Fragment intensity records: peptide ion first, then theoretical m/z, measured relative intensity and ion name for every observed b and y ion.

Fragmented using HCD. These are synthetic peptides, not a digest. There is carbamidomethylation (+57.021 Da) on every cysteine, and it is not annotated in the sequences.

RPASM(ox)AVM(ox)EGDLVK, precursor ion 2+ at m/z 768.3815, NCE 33
• 147.113 — 999 <y1>
• 246.181 — 513 <y2>
• 359.265 — 371 <y3>
• 365.189 — 243 <b7^2+>
• 531.314 — 120 <y5>
• 531.739 — 115 <b10^2+>
• 589.252 — 356 <b11^2+>
• 729.371 — 599 <b7>
• 876.407 — 123 <b8>
• 1177.498 — 816 <b11>
• 1290.582 — 276 <b12>
• 1389.650 — 121 <b13>

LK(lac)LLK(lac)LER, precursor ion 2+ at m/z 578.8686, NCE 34
• 175.119 — 148 <y1>
• 304.162 — 41 <y2>
• 314.207 — 325 <b2>
• 365.727 — 6 <y5^2+>
• 417.246 — 85 <y3>
• 422.269 — 4 <y6^2+>
• 427.292 — 141 <b3>
• 522.327 — 36 <y7^2+>
• 540.376 — 15 <b4>
• 617.362 — 184 <y4>
• 730.446 — 406 <y5>
• 740.492 — 7 <b5>
• 843.530 — 999 <y6>
• 1043.646 — 162 <y7>

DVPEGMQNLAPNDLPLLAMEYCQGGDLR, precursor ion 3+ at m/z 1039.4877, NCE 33
• 175.119 — 999 <y1>
• 288.203 — 990 <y2>
• 312.155 — 223 <b3>
• 517.273 — 411 <y5>
• 805.362 — 409 <y7>
• 968.425 — 690 <y8>
• 1055.483 — 532 <b10>
• 1097.468 — 703 <y9>
• 1228.509 — 729 <y10>
• 1299.546 — 777 <y11>
• 1412.630 — 270 <y12>
• 1622.766 — 383 <y14>

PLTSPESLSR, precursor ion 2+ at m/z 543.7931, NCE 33
• 175.119 — 66 <y1>
• 211.144 — 265 <b2>
• 262.151 — 14 <y2>
• 312.192 — 88 <b3>
• 344.685 — 71 <y6^2+>
• 375.235 — 10 <y3>
• 388.201 — 13 <y7^2+>
• 399.224 — 26 <b4>
• 462.267 — 78 <y4>
• 495.267 — 3 <y9^2+>
• 496.277 — 2 <b5>
• 591.310 — 27 <y5>
• 625.319 — 4 <b6>
• 688.362 — 426 <y6>
• 775.394 — 314 <y7>
• 876.442 — 999 <y8>
• 989.526 — 267 <y9>